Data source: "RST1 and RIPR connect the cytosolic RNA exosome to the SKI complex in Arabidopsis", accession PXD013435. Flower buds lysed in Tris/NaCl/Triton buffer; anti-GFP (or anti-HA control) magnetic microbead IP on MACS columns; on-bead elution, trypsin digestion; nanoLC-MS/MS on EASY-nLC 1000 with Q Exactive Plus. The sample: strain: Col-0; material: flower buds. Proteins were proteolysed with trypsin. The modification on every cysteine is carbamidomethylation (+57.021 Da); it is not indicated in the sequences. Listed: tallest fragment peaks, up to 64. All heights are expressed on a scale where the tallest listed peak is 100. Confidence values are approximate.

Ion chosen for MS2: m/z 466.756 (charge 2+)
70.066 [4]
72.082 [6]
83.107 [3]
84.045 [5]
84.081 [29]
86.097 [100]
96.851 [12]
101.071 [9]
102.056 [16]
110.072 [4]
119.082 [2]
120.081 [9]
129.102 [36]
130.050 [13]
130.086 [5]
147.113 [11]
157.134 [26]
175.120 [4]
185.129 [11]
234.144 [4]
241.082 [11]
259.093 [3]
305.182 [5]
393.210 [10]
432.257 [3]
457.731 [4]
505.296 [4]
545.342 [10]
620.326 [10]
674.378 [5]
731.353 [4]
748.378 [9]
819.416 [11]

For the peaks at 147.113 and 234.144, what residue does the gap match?
The difference is 87.031, which corresponds to serine (S), residue mass 87.032.

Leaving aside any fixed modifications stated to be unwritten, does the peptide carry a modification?
None.

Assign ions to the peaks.
imm(Q-NH3) (84.045) | imm(K-NH3) (84.081) | imm(L/I) (86.097) | imm(Q) (101.071) | y1-H2O (129.102) | y1-NH3 (130.086) | y1 (147.113) | a2 (157.134) | b2 (185.129) | y2 (234.144) | y3 (305.182) | y5 (505.296) | y6 (620.326) | y7-NH3 (731.353) | y7 (748.378) | y8 (819.416)

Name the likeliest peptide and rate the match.
- IAQDSLASK (confidence 0.99)

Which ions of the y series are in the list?
y1, y2, y3, y5, y6, y7 and y8.